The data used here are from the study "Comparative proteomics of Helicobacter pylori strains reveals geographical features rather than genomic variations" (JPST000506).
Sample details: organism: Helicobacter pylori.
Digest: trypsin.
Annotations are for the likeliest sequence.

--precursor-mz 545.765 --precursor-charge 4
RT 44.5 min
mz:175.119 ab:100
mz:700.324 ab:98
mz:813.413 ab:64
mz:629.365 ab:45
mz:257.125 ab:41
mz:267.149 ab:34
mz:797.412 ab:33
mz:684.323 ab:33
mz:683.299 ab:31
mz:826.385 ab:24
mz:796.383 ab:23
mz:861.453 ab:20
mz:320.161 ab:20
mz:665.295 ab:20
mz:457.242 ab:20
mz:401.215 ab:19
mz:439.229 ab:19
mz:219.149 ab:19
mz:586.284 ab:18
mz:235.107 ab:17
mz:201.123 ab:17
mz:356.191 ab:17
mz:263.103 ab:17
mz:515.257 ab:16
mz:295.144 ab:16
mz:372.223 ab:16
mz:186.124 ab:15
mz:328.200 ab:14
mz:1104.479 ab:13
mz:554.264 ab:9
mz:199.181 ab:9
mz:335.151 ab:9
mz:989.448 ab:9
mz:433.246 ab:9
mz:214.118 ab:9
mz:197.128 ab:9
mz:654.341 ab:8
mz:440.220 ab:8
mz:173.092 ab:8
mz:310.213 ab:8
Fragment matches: 175.119 y1 +R; 401.215 y3 +PE; 515.257 y4 +N; 684.323 y11++; 457.242 b4; 586.284 b5 +E; 700.324 b6 +N; 813.413 b7 +I; 826.385 y7-NH3; 989.448 y8-NH3; 1104.479 y9-NH3; 439.229 b4-H2O; 440.220 b4-NH3; 683.299 b6-NH3; 796.383 b7-NH3; 235.107 internal FD-CO; 263.103 internal FD
Potential peptides:
1. NDKVENIVFDYN(+0.98)GRNPER - moderate, 70%
2. NDKVENIVFDYNGRN(+0.98)PER - very low, 10%
Observed mass: 2179.031 Da